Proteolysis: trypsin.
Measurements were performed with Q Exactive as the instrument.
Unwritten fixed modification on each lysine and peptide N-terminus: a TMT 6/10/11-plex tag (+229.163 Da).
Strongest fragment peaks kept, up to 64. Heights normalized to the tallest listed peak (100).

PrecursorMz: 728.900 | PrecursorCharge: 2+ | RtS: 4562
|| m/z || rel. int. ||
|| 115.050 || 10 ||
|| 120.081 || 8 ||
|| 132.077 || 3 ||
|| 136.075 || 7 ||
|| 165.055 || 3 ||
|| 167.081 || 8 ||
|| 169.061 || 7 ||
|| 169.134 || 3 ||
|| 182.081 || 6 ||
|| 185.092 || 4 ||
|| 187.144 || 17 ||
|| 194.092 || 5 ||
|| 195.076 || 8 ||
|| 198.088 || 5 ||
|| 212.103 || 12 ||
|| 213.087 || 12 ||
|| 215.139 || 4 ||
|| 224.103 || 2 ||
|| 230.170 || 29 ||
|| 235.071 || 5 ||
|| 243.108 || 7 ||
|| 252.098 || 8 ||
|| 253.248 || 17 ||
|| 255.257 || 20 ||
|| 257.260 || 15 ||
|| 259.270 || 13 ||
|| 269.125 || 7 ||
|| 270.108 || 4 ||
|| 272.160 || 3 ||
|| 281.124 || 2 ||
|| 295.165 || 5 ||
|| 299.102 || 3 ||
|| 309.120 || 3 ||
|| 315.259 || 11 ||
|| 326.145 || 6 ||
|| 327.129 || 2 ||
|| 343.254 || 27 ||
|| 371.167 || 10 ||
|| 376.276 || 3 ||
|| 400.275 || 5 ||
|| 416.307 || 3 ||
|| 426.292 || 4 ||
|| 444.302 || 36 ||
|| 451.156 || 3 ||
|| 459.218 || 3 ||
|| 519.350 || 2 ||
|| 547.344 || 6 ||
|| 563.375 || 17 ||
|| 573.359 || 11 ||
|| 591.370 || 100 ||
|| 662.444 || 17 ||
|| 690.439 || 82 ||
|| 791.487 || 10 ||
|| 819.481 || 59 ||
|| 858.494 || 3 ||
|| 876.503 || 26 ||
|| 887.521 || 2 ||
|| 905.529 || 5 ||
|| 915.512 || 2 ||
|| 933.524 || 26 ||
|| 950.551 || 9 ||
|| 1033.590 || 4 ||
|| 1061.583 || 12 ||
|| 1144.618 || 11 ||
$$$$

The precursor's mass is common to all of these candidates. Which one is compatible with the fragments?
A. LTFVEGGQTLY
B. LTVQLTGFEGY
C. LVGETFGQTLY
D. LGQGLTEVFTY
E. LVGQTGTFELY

LTFVEGGQTLY, labeled A. A count of matched b and y ions gives 10 for A, 3 for B, 6 for C, 3 for D and 4 for E.

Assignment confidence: 0.99
Labelled peaks:
m/z 115.050: GG internal
m/z 120.081: imm F
m/z 136.075: imm Y
m/z 182.081: y1
m/z 187.144: TL-CO internal
m/z 215.139: TL internal
m/z 230.170: intact tag
m/z 243.108: GGQ internal
m/z 295.165: y2
m/z 315.259: a1
m/z 343.254: b1
m/z 416.307: a2
m/z 426.292: b2-H2O
m/z 444.302: b2
m/z 563.375: a3
m/z 573.359: b3-H2O
m/z 591.370: b3
m/z 662.444: a4
m/z 690.439: b4
m/z 791.487: a5
m/z 819.481: b5
m/z 858.494: b6-H2O
m/z 876.503: b6
m/z 905.529: a7
m/z 915.512: b7-H2O
m/z 933.524: b7
m/z 1033.590: a8
m/z 1061.583: b8
m/z 1144.618: b9-H2O